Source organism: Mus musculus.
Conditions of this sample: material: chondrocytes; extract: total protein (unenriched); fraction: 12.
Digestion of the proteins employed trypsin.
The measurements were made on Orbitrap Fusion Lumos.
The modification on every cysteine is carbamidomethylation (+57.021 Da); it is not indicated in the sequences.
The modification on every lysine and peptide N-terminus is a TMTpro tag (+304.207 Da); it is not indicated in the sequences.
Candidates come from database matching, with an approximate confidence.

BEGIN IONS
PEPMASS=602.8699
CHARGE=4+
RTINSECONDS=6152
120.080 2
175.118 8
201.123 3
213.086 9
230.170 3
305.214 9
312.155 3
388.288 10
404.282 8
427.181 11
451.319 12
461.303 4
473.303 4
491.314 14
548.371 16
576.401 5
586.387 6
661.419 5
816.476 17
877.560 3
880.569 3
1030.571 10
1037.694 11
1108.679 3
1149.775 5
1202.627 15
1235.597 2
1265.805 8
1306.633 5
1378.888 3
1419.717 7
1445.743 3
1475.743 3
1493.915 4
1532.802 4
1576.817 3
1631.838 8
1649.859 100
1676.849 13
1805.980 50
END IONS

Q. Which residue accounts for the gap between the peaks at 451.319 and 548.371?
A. The gap amounts to 97.052; the matching residue is proline (P) at residue mass 97.053.

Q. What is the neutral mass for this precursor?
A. 2407.450 Da, i.e. (m/z − 1.00728) × 4.

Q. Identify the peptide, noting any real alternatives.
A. VSLPDVDLDLKGPK
Confidence: very high

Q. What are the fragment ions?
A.
451.319: y1 +K
548.371: y2 +P
1037.694: y4 +KG
1265.805: y6 +DL
1378.888: y7 +L
1493.915: y8 +D
404.282: b1 +V
491.314: b2 +S
816.476: b5 +LPD
1030.571: b7 +VD
473.303: b2-H2O
586.387: b3-H2O
576.401: a3
312.155: PDV internal
427.181: PDVD internal
661.419: DLK internal
305.214: intact tag

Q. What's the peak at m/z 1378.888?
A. Ion y7 is the peak at m/z 1378.888: the last 7 residues (LDLKGPK), charge 1+.